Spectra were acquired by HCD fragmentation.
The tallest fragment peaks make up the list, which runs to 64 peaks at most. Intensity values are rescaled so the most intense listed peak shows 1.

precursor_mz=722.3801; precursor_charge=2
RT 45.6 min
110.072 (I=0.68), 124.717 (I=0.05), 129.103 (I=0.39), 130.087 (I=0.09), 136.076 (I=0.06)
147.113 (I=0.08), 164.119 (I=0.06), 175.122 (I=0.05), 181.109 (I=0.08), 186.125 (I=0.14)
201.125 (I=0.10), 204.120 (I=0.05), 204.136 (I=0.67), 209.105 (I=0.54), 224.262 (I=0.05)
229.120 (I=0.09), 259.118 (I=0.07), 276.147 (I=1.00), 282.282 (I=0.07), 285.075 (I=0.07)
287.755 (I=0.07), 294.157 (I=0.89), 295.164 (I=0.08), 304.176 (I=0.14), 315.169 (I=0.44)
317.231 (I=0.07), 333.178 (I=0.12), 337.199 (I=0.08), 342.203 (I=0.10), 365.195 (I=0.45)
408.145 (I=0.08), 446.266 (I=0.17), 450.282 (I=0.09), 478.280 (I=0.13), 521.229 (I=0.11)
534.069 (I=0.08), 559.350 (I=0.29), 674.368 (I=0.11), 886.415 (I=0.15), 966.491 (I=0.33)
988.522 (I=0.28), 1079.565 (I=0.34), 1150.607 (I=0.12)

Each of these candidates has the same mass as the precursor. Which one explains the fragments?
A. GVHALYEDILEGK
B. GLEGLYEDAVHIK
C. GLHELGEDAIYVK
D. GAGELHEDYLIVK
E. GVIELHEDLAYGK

GVHALYEDILEGK (A). The matched b and y ions number 12 for A, 1 for B, 1 for C, 1 for D and 2 for E.

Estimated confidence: 0.99
Peak assignments:
H immonium: 110.072
a2: 129.103
y1-NH3: 130.087
Y immonium: 136.076
y1: 147.113
internal HA-CO: 181.109
y2-H2O: 186.125
internal DI-CO: 201.125
y2: 204.136
internal HA: 209.105
internal DI: 229.120
b3-H2O: 276.147
b3: 294.157
y3-H2O: 315.169
y3: 333.178
a4: 337.199
internal DIL: 342.203
b4: 365.195
internal YED: 408.145
y4: 446.266
a5: 450.282
b5: 478.280
internal LYED: 521.229
y5: 559.350
y6: 674.368
y8: 966.491
y9: 1079.565
y10: 1150.607